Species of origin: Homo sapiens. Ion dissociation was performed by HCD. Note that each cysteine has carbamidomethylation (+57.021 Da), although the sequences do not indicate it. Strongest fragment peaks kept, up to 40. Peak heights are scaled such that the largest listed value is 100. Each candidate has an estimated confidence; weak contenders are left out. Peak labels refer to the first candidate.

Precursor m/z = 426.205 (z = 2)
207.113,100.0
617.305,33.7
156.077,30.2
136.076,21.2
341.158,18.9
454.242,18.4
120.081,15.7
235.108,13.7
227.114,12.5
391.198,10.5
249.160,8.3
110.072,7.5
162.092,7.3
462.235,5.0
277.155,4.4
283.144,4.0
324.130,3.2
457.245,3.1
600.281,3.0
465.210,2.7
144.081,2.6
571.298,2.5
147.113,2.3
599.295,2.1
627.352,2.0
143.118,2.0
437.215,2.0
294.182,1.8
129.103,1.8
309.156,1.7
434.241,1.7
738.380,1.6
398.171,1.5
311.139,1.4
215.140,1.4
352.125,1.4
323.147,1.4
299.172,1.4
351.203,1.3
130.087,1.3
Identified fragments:
mz,ion
110.072,immonium H
120.081,immonium F
136.076,immonium Y
156.077,y1
207.113,a2
227.114,y2
235.108,b2
249.160,internal YI-28
277.155,internal YI
283.144,internal FY-28
299.172,internal INA
309.156,y5^2
311.139,internal FY
323.147,y3-18
324.130,y3-17
341.158,y3
391.198,internal YIN
398.171,b3
437.215,y4-17
454.242,y4
462.235,internal YINA
600.281,y5-17
617.305,y5
Candidates:
* SFYINAH (near certain)
PTMs: none; Elemental formula: C40H54N10O11; Monoisotopic mass: 850.3974 Da; Intensity explained: 89%; Backbone bonds with an ion: 5 of 6; Protein match: Lysophosphatidic acid receptor 4 (LPAR4, Q99677); Protein positions: 321-327; Taxon: Homo sapiens